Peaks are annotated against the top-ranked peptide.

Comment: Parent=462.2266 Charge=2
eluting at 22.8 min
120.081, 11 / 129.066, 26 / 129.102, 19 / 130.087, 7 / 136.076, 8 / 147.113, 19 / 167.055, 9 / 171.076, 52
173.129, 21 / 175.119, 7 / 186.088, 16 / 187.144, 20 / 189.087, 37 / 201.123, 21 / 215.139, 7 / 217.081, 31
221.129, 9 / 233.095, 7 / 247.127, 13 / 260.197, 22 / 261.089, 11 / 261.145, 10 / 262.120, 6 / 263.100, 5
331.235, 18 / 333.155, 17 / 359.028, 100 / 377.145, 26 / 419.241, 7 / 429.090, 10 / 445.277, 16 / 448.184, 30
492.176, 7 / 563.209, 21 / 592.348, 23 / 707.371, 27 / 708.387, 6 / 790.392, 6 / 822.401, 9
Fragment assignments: a2 189.087, b2 217.081, internal DFNA 448.184, y6 707.371, internal DFN 377.145, y5 592.348, y2 260.197, y1 147.113, y1-H2O 129.102, y3 331.235, internal FNA 333.155, y4 445.277, immonium F 120.081, y7 822.401, y1-NH3 130.087
Peptide matches:
#1 TDDFNALK: 99%
Molecular formula: C40H62N10O15
Calculated monoisotopic mass: 922.4396 Da
Matched intensity: 44%
Backbone bonds with an ion: 7 of 7
Protein match: glucan 1,3-beta-glucosidase (AFUA_1G11460, Q4WSV9)
Protein positions: 95-102
Measured neutral mass: 922.439 Da
Peptide ends: one end was not made by the enzyme
Order not fixed by the main ion series: none

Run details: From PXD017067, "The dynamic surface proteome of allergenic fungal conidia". Sample details: material: resting conidia. The digestion used trypsin. The mass spectrometer used for acquisition was Q Exactive.